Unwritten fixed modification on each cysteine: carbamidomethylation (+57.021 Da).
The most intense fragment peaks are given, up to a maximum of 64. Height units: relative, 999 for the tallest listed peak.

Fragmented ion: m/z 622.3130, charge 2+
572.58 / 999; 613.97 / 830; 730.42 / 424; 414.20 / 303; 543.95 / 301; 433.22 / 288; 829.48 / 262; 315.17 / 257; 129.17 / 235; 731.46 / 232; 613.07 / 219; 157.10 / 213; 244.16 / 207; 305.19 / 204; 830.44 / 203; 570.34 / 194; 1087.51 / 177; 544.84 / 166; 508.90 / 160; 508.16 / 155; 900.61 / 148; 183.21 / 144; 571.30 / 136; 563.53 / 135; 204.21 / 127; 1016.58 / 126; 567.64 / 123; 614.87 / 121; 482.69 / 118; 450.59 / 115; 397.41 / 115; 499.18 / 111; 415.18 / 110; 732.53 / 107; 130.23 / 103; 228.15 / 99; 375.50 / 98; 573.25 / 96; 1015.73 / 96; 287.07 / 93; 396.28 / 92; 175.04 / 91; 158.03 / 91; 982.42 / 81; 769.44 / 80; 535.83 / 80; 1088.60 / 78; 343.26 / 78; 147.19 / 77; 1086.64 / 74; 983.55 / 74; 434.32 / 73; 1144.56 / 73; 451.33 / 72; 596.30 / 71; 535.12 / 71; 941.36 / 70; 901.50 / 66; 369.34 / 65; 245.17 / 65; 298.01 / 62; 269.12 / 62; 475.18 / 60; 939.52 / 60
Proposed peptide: RSAQYYVNSR
Posterior probability: 99%
Other contenders: none close
Mods: none
Calculated mass: 1242.6105 Da
Precursor error: +0.7 ppm
Backbone bonds with an ion: 6 of 9
Neutral mass: 1242.611 Da
Assigned peaks: {"129.17": "a(1)", "157.10": "y(1)-H2O", "175.04": "y(1)", "244.16": "b(2)", "287.07": "a(3)", "298.01": "b(3)-NH3", "315.17": "b(3)", "475.18": "y(4)", "543.95": "y(9)(2+)", "769.44": "b(6)", "982.42": "b(8)", "1087.51": "y(9)", "1088.60": "y(9) M+1"}

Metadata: Species: Methylorubrum extorquens PA1. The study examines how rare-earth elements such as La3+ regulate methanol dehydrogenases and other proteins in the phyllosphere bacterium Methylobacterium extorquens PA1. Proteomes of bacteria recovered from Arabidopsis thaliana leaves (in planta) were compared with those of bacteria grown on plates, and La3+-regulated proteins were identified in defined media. Sample conditions: strain: PA1; material: bacterial cells. Protease used: trypsin. Spectra from Orbitrap Fusion, fragmentation method HCD. Fragment tolerance: 0.5 m/z.